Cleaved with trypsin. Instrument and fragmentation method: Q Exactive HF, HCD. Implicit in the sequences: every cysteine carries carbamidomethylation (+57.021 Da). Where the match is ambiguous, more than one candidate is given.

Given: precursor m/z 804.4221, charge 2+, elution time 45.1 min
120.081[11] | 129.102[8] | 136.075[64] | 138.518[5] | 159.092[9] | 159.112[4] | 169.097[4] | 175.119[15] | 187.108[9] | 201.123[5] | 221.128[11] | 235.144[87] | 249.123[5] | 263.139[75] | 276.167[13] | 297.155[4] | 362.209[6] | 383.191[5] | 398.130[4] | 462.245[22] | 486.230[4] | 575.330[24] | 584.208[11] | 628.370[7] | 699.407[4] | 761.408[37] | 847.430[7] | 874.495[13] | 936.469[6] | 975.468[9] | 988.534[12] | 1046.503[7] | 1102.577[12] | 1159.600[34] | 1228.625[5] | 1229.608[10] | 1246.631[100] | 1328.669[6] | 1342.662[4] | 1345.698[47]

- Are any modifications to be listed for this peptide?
  None to report.

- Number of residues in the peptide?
  Number of residues: 13.

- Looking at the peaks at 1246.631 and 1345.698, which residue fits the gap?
  Gap of 99.067 observed, consistent with residue mass 99.068 for valine (V).

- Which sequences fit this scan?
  {"VYVSGNNLWLWTR": "99%"}

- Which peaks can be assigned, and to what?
  136.075 → imm Y
159.092 → imm W
159.112 → VS-CO internal
169.097 → VS-H2O internal
175.119 → y1+
187.108 → VS internal
235.144 → a2+
263.139 → b2+
276.167 → y2+
362.209 → b3+
462.245 → y3+
575.330 → y4+
761.408 → y5+
847.430 → b8+
874.495 → y6+
988.534 → y7+
1102.577 → y8+
1159.600 → y9+
1228.625 → y10-H2O+
1229.608 → y10-NH3+
1246.631 → y10+
1328.669 → y11-NH3+
1345.698 → y11+